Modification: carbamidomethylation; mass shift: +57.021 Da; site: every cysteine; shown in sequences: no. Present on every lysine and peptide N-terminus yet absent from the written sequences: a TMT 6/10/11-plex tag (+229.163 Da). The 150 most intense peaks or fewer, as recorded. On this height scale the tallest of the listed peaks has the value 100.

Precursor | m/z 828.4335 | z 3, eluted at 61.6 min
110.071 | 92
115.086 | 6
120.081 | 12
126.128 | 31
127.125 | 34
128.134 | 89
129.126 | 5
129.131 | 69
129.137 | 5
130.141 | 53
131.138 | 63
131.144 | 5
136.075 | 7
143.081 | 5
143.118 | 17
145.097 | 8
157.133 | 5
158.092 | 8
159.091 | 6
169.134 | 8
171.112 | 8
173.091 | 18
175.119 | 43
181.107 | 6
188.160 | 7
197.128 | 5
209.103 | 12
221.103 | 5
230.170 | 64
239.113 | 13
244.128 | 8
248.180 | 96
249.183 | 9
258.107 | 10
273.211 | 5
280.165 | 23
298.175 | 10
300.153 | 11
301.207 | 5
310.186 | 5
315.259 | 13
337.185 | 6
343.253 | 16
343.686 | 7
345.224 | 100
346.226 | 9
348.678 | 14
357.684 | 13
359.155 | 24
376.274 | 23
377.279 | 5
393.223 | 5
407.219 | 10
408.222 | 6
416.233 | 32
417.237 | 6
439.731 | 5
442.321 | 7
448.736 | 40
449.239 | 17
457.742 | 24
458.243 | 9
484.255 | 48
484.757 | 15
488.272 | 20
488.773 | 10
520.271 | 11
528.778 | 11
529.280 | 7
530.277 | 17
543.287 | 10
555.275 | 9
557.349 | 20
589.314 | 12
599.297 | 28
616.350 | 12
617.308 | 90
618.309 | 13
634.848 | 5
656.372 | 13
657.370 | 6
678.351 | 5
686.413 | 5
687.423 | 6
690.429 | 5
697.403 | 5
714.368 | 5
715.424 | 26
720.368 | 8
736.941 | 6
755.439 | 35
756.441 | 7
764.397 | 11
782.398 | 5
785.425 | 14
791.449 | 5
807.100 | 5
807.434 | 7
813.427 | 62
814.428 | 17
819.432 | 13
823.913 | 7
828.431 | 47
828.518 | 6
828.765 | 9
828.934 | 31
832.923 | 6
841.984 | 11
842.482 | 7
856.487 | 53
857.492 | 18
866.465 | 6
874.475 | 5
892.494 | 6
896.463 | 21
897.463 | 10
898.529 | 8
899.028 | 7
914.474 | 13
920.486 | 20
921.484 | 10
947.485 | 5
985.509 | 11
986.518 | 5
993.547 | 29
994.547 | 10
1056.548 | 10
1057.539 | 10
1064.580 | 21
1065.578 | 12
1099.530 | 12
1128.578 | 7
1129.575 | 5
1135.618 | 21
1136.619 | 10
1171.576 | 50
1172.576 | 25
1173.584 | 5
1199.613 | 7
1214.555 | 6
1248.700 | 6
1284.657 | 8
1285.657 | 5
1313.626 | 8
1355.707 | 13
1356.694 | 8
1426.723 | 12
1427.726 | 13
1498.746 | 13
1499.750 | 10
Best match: ADNSPVTAADIAAHTVIM(+15.99)DGLR, firm, 99%
Calculated monoisotopic mass: 2482.2689 Da; Precursor mass error: +3.9 ppm; Matched intensity: 70%; Bonds covered: 17 of 21; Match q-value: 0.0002; Neutral mass: 2482.279 Da; Order not shown by the fragments: P5-V6, I17-D19, G20-L21
Peak labels: 110.071 [imm(H)] | 115.086 [int AA-28] | 126.128 [reporter ion] | 127.125 [reporter ion] | 128.134 [reporter ion] | 129.126 [reporter ion] | 129.131 [reporter ion] | 129.137 [reporter ion] | 130.141 [reporter ion] | 131.138 [reporter ion] | 131.144 [reporter ion] | 143.081 [int AA] | 143.118 [int GL-28] | 145.097 [int TA-28] | 158.092 [y1-17] | 169.134 [int PV-28] | 171.112 [int GL] | 173.091 [int TA] | 175.119 [y1] | 181.107 [int AH-28] | 197.128 [int PV] | 209.103 [int AH] | 221.103 [int HT-18] | 230.170 [cleaved tag] | 239.113 [int HT] | 244.128 [int TAA] | 258.107 [int AAD] | 273.211 [a1] | 280.165 [int PVT-18] | 298.175 [int PVT] | 300.153 [int ADI] | 301.207 [b1] | 345.224 [y3] | 346.226 [y3 iso1] | 359.155 [int TAAD] | 393.223 [int IAAH] | 416.233 [b2] | 417.237 [b2 iso1] | 520.271 [y9-18^2] | 530.277 [b3] | 543.287 [y5-64] | 555.275 [int PVTAAD] | 589.314 [a4] | 599.297 [b4-18] | 617.308 [b4] | 618.309 [b4 iso1] | 656.372 [y6-64] | 657.370 [y6-64 iso1] | 720.368 [y6] | 755.439 [y7-64] | 756.441 [y7-64 iso1] | 782.398 [b14^2] | 807.100 [prec-64^3] | 807.434 [prec-64^3 iso1] | 813.427 [b6] | 814.428 [b6 iso1] | 819.432 [y7] | 823.913 [b15-18^2] | 828.431 [prec^3] | 828.765 [prec^3 iso1] | 832.923 [b15^2] | 856.487 [y8-64] | 857.492 [y8-64 iso1] | 896.463 [b7-18] | 897.463 [b7-18 iso1] | 914.474 [b7] | 920.486 [y8] | 921.484 [y8 iso1] | 985.509 [b8] | 986.518 [b8 iso1] | 993.547 [y9-64] | 994.547 [y9-64 iso1] | 1056.548 [b9] | 1057.539 [y9] | 1064.580 [y10-64] | 1065.578 [y10-64 iso1] | 1128.578 [y10] | 1129.575 [y10 iso1] | 1135.618 [y11-64] | 1136.619 [y11-64 iso1] | 1171.576 [b10] | 1172.576 [b10 iso1] | 1173.584 [b10 iso2] | 1199.613 [y11] | 1248.700 [y12-64] | 1284.657 [b11] | 1285.657 [b11 iso1] | 1355.707 [b12] | 1426.723 [b13] | 1427.726 [y13]

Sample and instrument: The peptides come from proteins digested with trypsin.